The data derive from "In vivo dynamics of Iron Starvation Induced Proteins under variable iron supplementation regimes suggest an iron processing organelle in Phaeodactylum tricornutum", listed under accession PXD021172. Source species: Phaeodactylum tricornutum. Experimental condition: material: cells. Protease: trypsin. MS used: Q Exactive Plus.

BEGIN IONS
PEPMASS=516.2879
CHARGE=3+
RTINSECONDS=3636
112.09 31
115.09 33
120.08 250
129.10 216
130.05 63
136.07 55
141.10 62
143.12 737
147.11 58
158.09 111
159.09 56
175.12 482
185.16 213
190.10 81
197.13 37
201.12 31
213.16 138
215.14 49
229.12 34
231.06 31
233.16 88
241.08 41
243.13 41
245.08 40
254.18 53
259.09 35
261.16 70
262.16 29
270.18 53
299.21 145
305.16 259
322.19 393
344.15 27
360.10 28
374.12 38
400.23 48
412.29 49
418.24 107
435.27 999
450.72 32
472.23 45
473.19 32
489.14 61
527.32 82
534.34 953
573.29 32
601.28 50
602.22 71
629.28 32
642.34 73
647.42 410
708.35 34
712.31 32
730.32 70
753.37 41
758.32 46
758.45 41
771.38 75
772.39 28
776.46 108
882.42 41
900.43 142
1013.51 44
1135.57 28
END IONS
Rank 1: [+57.0215]-IKIDDEELVLFR, probability 0.70
Observed mass: 1545.842 Da
Fragment annotation:
112.09 immonium R-NH3
120.08 immonium F
141.10 b2-H2O++
143.12 a1
158.09 y1-NH3
175.12 y1
185.16 int(LV-CO)
201.12 int(ID-CO)
213.16 int(LV)
215.14 int(EL-CO)
229.12 int(ID)
231.06 int(DD)
233.16 int(LF-CO)
241.08 int(EE-H2O)
243.13 int(EL)
245.08 int(DE)
259.09 int(EE)
261.16 int(LF)
299.21 b2
305.16 y2-NH3
322.19 y2
344.15 int(IDD)
360.10 int(DDE)
374.12 int(DEE)
412.29 b3
418.24 y3-NH3
435.27 y3
450.72 b7++
472.23 int(KIDD)
473.19 int(IDDE)
489.14 int(DDEE)
527.32 b4
534.34 y4
642.34 b5
647.42 y5
753.37 b6-H2O
758.45 y6-H2O
771.38 b6
776.46 y6
882.42 b7-H2O
900.43 b7
1013.51 b8
1135.57 y9